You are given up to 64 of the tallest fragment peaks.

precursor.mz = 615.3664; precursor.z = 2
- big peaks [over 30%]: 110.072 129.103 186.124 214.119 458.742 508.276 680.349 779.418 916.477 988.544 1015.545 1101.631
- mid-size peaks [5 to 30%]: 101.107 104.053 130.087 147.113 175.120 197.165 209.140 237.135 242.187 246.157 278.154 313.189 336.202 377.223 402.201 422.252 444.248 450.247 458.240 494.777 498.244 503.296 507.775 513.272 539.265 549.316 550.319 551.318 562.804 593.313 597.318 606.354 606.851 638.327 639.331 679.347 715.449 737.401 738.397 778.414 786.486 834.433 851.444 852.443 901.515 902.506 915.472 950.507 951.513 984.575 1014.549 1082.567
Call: KLSDAVIKEAR - firm, 99%
Calculated mass: 1228.7139 Da | Precursor error: +3.5 ppm | Explained intensity: 23% | Cleavages seen: 8 of 10 | Source protein: Phosphoribosylformylglycinamidine synthase subunit PurL (purL, Q6M0T9) | Position in protein: 487-497 | Neutral mass: 1228.718 Da | Residues whose order the peaks leave open: V6-I7, K8-E9
Peak annotations:
988.544  y9
1101.631  y10
606.851  p-NH3(2+)
494.777  y9(2+)
786.486  y7
246.157  y2
551.318  y10(2+)
901.515  y8
715.449  y6
503.296  y4
444.248  b4
242.187  b2
984.575  b9
175.120  y1
101.107  a1
Looks chimeric with: NVVHVSSQVMK (2+, m/z 614.33): y1 147.113, b2 214.119, y2 278.154, b3 313.189, y3 377.223, b4 450.247, b5 549.316, y6 679.347, y7 778.414, b8 851.444, y8 915.472, b9 950.507, y9 1014.549

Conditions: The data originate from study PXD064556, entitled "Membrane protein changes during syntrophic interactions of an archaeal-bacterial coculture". Species listed for the study: Nitratidesulfovibrio vulgaris str. Hildenborough and Methanococcus maripaludis S2. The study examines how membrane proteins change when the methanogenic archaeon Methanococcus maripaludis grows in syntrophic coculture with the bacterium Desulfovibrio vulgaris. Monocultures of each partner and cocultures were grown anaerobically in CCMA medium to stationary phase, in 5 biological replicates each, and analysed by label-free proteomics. Recorded for this sample: treatment: monoculture; material: whole cells; medium: CCMA medium, anaerobic, 37 °C; time: stationary phase. Digest: trypsin. Acquisition: HCD on Orbitrap Exploris 480.